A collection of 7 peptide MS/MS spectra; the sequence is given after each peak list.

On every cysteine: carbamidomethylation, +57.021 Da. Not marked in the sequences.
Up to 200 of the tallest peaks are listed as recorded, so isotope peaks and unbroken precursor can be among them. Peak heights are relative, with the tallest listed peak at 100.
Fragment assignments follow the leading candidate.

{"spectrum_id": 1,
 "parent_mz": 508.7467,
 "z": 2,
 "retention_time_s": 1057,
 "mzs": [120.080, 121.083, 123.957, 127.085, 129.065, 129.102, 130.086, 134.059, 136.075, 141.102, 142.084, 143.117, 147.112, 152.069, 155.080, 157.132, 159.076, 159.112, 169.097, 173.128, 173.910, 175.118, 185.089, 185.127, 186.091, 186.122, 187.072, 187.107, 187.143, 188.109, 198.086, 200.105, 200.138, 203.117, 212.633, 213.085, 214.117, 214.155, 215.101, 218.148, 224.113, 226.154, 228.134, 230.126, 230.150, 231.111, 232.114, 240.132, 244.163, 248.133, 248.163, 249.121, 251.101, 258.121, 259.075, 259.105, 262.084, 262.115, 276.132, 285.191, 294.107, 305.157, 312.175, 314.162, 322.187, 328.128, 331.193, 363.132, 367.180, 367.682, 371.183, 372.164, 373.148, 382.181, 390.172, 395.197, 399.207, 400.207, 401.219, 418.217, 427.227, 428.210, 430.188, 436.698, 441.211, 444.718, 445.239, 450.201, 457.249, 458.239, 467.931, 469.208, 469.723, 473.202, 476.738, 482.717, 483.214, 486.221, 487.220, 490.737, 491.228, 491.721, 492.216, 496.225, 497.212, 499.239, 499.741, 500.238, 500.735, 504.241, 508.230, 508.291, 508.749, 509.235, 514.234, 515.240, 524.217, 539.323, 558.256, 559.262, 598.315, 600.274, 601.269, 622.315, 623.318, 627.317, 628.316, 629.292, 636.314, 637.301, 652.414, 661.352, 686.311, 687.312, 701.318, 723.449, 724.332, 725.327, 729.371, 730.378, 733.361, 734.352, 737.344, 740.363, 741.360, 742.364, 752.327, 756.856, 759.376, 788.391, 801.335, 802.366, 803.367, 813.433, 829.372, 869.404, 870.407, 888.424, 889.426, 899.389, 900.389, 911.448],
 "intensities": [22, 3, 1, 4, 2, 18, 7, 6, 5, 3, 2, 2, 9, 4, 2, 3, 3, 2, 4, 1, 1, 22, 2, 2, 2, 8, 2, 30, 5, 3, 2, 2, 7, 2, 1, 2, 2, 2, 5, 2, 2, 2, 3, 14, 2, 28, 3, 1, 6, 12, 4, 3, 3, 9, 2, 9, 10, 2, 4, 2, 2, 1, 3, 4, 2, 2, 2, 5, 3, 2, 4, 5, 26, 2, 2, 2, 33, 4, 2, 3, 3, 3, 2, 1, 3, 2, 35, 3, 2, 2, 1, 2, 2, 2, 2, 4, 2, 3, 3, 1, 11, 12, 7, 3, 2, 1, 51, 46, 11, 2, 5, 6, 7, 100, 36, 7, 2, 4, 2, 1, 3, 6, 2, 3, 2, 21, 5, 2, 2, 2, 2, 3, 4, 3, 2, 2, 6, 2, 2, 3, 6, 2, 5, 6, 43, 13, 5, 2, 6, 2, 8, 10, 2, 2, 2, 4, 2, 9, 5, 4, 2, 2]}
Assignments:
175.118	y1
312.175	y2
399.207	y3
514.234	y4
627.317	y5
314.162	y5 2+
741.360	y6
371.183	y6 2+
888.424	y7
444.718	y7 2+
276.132	b2
390.172	b3
382.181	y3-NH3
496.225	y4-H2O
497.212	y4-NH3
305.157	y5-H2O 2+
724.332	y6-NH3
258.121	b2-H2O
259.105	b2-NH3
372.164	b3-H2O
373.148	b3-NH3
600.274	b5-H2O
499.741	precursor-H2O 2+
508.749	precursor 2+
200.138	internal NL-CO
228.134	internal NL
262.115	internal FN
430.188	internal NLDS
120.080	imm. F
121.083	imm. F isotope
400.207	y3 isotope
500.238	precursor-H2O 2+ isotope
500.735	precursor-H2O 2+ 2nd isotope
515.240	y4 isotope
628.316	y5 isotope
742.364	y6 isotope
889.426	y7 isotope
Leading candidate: QFNLDSHR 99%

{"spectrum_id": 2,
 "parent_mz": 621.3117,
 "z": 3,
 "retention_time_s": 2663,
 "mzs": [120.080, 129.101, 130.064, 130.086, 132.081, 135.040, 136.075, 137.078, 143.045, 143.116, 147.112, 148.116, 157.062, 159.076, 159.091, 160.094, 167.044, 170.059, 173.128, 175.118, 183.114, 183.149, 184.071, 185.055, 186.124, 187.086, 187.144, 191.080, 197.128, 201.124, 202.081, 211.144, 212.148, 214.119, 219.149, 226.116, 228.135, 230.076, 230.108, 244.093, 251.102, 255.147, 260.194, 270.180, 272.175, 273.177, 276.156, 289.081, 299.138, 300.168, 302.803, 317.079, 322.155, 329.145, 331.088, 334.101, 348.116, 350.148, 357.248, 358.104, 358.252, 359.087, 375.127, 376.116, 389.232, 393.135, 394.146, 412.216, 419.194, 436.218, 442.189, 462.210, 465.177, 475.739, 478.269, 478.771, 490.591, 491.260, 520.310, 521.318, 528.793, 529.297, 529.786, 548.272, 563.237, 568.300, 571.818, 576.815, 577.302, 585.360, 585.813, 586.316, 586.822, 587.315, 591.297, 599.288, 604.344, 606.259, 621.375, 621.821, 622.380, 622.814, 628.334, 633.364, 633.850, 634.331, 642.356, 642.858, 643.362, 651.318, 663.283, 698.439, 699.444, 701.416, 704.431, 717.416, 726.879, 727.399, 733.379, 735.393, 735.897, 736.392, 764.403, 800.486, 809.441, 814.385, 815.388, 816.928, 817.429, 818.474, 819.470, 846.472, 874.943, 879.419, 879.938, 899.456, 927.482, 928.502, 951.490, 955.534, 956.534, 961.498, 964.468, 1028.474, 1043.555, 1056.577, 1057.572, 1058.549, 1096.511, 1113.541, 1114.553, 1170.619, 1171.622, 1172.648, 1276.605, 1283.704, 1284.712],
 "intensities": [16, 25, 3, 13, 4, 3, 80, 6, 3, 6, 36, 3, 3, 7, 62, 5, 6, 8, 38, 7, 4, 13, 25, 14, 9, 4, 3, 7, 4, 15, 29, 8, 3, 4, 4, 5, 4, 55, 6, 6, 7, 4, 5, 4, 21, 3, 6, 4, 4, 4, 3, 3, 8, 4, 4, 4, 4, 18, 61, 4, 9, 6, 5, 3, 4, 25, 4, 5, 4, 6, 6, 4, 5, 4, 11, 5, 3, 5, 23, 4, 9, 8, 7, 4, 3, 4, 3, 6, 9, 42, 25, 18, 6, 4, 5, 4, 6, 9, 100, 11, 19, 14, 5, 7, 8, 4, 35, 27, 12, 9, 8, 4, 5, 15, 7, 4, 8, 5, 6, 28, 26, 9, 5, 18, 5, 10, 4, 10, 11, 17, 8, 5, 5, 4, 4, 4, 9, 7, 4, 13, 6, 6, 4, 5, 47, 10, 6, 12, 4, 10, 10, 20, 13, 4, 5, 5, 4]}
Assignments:
147.112	y1
260.194	y2
357.248	y3
520.310	y4
704.431	y6
818.474	y7
955.534	y8
478.269	y8 2+
1056.577	y9
528.793	y9 2+
1170.619	y10
585.813	y10 2+
1283.704	y11
642.356	y11 2+
735.393	y12 2+
816.928	y13 2+
230.076	b2
393.135	b3
129.101	y1-H2O
130.086	y1-NH3
577.302	y10-NH3 2+
726.879	y12-NH3 2+
375.127	b3-H2O
376.116	b3-NH3
606.259	b10-H2O 2+
202.081	a2
183.149	internal PL-CO
211.144	internal PL
228.135	internal IN
272.175	internal WI-CO
300.168	internal WI
322.155	internal YW-CO
350.148	internal YW
465.177	internal DYW
136.075	imm. Y
159.091	imm. W
137.078	imm. Y isotope
148.116	y1 isotope
160.094	imm. W isotope
273.177	internal WI-CO isotope
358.252	y3 isotope
478.771	y8 2+ isotope
521.318	y4 isotope
529.297	y9 2+ isotope
586.316	y10 2+ isotope
586.822	y10 2+ 2nd isotope
642.858	y11 2+ isotope
643.362	y11 2+ 2nd isotope
735.897	y12 2+ isotope
736.392	y12 2+ 2nd isotope
817.429	y13 2+ isotope
819.470	y7 isotope
956.534	y8 isotope
1057.572	y9 isotope
1171.622	y10 isotope
1284.712	y11 isotope
Leading candidate: NDYWINTHNAIYPLK 99%

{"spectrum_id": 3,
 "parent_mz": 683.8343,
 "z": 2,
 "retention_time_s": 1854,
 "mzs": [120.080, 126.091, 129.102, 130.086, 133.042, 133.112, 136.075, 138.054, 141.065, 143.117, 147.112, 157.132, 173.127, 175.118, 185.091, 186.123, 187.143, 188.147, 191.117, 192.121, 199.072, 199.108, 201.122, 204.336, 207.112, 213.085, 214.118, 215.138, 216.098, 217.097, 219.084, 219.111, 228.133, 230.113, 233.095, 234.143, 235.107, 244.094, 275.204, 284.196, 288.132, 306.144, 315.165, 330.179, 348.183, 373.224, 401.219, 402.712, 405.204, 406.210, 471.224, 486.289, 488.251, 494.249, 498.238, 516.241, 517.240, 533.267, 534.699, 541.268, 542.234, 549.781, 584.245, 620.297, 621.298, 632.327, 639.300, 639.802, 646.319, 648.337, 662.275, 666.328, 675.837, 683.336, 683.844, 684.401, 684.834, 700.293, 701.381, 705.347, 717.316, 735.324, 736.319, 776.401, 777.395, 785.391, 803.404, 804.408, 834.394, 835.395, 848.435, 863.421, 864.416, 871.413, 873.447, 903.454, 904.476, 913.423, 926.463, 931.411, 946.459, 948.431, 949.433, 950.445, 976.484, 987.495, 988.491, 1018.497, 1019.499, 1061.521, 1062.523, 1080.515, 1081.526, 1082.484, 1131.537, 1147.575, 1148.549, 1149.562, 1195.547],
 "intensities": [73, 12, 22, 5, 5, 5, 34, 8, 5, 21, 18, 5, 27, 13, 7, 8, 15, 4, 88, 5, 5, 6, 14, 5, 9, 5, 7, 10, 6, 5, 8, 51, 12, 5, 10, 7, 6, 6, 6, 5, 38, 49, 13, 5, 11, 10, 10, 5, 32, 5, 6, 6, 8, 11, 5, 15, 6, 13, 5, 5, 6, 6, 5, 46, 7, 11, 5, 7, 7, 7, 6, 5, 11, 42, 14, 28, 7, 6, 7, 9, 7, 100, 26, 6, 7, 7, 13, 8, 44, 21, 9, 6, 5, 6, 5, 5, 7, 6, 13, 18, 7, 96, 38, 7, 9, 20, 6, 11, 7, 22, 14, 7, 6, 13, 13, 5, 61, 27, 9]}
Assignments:
147.112	y1
234.143	y2
348.183	y3
405.204	y4
620.297	y6
735.324	y7
948.431	y9
1061.521	y10
1148.549	y11
219.111	b2
306.144	b3
533.267	b5
632.327	b6
834.394	b8
129.102	y1-H2O
130.086	y1-NH3
330.179	y3-H2O
717.316	y7-H2O
931.411	y9-NH3
639.300	y12-H2O 2+
639.802	y12-NH3 2+
288.132	b3-H2O
401.219	b4-H2O
516.241	b5-NH3
191.117	a2
173.127	internal SL-CO
186.123	internal NV-CO
201.122	internal SL
207.112	internal FS-CO
214.118	internal NV
216.098	internal SQ
217.097	internal FS-H2O
228.133	internal LN
235.107	internal FS
315.165	internal SLN
120.080	imm. F
192.121	a2 isotope
406.210	y4 isotope
517.240	b5-NH3 isotope
621.298	y6 isotope
835.395	b8 isotope
949.433	y9 isotope
1062.523	y10 isotope
Leading candidate: AFSLNVDSQGNSK 99%

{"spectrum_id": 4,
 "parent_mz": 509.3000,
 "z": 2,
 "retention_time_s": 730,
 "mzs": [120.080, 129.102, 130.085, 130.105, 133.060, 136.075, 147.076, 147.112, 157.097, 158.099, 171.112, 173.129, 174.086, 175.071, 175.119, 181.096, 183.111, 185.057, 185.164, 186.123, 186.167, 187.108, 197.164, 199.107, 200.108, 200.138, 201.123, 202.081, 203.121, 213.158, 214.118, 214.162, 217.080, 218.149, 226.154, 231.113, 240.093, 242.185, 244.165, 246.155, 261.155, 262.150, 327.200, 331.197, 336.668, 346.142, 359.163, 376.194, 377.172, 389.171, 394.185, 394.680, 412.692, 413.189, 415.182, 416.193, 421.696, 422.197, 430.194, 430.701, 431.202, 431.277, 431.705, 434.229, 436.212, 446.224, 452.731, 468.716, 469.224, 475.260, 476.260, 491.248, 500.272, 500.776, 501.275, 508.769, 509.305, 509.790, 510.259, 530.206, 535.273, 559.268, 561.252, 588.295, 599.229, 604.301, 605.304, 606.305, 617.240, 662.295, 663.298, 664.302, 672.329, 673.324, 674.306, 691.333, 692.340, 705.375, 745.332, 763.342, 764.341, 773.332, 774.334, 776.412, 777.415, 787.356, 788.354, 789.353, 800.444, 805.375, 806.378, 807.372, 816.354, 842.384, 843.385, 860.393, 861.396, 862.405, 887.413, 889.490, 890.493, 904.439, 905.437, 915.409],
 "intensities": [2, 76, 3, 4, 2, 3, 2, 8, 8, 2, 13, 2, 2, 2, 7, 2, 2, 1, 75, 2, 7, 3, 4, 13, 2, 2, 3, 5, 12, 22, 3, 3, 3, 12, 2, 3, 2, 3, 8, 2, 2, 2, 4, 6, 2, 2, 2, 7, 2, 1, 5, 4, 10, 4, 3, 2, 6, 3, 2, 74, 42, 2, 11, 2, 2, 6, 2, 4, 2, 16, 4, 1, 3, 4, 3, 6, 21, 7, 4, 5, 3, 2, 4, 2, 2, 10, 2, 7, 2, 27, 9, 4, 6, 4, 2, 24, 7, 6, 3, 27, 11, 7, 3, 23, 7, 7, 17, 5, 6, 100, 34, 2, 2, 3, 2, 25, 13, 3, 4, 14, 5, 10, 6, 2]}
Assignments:
147.112	y1
218.149	y2
434.229	y4
535.273	y5
606.305	y6
705.375	y7
776.412	y8
889.490	y9
242.185	b2
800.444	b8
129.102	y1-H2O
130.085	y1-NH3
200.138	y2-H2O
201.123	y2-NH3
588.295	y6-H2O
130.105	y1-H2O isotope
777.415	y8 isotope
890.493	y9 isotope
Leading candidate: KLAVATTDAK 90%

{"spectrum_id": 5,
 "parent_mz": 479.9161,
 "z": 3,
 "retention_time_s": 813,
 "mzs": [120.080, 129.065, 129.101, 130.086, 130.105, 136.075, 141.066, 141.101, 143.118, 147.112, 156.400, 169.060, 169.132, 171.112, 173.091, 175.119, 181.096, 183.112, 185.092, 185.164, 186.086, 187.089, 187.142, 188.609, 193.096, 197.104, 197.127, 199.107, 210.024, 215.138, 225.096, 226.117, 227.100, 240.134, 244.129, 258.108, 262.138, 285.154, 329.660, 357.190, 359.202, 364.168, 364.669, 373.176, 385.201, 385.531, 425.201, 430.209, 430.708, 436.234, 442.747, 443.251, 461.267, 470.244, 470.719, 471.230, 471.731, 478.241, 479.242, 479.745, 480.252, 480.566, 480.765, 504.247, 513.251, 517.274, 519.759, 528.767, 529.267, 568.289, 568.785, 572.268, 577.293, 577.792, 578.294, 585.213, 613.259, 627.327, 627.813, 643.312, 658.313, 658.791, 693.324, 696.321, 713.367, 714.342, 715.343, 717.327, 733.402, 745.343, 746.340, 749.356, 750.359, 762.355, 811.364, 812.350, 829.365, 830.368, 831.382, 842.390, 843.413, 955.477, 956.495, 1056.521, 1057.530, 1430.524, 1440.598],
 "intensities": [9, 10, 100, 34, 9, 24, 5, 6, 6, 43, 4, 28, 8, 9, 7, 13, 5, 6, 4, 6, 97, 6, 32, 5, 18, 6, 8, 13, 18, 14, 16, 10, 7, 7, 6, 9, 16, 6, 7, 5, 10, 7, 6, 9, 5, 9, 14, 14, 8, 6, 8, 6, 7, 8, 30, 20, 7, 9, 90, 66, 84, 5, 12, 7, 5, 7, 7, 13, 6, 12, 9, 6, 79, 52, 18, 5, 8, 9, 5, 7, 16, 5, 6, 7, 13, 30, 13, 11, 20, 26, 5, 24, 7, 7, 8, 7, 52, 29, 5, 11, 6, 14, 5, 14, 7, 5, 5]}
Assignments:
147.112	y1
461.267	y4
842.390	y7
955.477	y8
478.241	y8 2+
1056.521	y9
528.767	y9 2+
577.293	y10 2+
186.086	b2
285.154	b3
129.101	y1-H2O
130.086	y1-NH3
696.321	y6-NH3
519.759	y9-H2O 2+
568.289	y10-H2O 2+
169.060	b2-NH3
130.105	y1-H2O isotope
187.089	b2 isotope
529.267	y9 2+ isotope
577.792	y10 2+ isotope
578.294	y10 2+ 2nd isotope
1057.530	y9 isotope
Leading candidate: GQVPTLEHDEGKK 99%

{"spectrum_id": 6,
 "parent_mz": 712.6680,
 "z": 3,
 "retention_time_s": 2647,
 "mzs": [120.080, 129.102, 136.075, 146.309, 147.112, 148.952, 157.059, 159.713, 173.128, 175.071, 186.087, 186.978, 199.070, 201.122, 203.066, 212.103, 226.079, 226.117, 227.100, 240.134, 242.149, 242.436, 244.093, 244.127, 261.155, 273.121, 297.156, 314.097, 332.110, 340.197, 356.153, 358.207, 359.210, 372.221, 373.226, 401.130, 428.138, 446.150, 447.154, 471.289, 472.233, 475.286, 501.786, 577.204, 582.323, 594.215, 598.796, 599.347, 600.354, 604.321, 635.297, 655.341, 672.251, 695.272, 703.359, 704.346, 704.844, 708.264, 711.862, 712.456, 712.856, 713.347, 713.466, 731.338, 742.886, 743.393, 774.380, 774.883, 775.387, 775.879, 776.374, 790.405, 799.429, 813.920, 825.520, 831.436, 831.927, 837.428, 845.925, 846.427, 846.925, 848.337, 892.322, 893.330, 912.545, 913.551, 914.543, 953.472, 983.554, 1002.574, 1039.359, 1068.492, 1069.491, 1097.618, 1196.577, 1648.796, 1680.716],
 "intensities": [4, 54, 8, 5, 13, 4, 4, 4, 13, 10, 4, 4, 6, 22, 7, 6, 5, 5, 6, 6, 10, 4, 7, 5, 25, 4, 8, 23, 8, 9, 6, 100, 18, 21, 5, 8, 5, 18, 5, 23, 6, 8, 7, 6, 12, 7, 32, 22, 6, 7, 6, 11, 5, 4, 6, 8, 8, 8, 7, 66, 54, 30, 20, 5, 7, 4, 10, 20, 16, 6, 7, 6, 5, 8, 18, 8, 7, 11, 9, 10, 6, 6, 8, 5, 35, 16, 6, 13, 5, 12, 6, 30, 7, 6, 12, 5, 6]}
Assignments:
147.112	y1
261.155	y3
358.207	y4
471.289	y5
599.347	y6
825.520	y8
912.545	y9
1097.618	y11
845.925	y16 2+
203.066	b2
332.110	b3
446.150	b4
672.251	b6
892.322	b8
1039.359	b9
129.102	y1-H2O
244.127	y3-NH3
340.197	y4-H2O
582.323	y6-NH3
813.920	y16-CH4SO 2+
314.097	b3-H2O
428.138	b4-H2O
175.071	a2
1068.492	precursor 2+
173.128	internal SL-CO
186.087	internal NA
201.122	internal SL
212.103	internal NP
226.079	internal EN-H2O
227.100	internal PE
242.149	internal IQ
244.093	internal EN
708.264	internal PEGYM(ox)N
136.075	imm. Y
359.210	y4 isotope
447.154	b4 isotope
600.354	y6 isotope
846.427	y16 2+ isotope
846.925	y16 2+ 2nd isotope
893.330	b8 isotope
913.551	y9 isotope
Leading candidate: DSENPEGYM(ox)NASLIQLPGGK 99%

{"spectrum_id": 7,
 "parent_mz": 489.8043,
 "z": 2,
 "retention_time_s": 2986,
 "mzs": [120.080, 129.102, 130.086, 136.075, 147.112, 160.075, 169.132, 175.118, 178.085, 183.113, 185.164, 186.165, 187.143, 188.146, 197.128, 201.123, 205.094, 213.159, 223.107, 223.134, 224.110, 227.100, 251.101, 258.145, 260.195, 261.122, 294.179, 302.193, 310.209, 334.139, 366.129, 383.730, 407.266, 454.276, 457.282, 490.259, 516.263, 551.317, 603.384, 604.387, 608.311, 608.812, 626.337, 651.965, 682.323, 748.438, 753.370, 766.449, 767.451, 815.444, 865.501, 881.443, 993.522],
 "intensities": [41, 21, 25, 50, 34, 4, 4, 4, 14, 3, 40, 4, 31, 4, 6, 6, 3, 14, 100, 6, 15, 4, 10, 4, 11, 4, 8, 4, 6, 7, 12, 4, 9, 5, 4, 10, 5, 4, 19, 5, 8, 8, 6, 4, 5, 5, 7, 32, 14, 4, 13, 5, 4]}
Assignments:
147.112	y1
294.179	y2
407.266	y3
603.384	y5
302.193	y5 2+
766.449	y6
383.730	y6 2+
865.501	y7
213.159	b2
129.102	y1-H2O
130.086	y1-NH3
185.164	a2
169.132	internal PV-CO
197.128	internal PV
261.122	internal YP
310.209	internal PVL
457.282	internal PVLF
120.080	imm. F
136.075	imm. Y
186.165	a2 isotope
604.387	y5 isotope
767.451	y6 isotope
Leading candidate: IVYPVLFK 95%

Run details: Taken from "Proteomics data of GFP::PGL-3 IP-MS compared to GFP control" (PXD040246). In terms of species, the sample is from Caenorhabditis elegans. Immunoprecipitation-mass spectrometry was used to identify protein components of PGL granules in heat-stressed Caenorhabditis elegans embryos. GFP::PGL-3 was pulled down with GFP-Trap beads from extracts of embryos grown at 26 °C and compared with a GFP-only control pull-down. Experimental condition: material: embryos; treatment: heat stress (26 °C); extract: GFP-Trap immunoprecipitation. Digestion was done with trypsin. The spectra come from Orbitrap Exploris 480, and fragmentation was by HCD.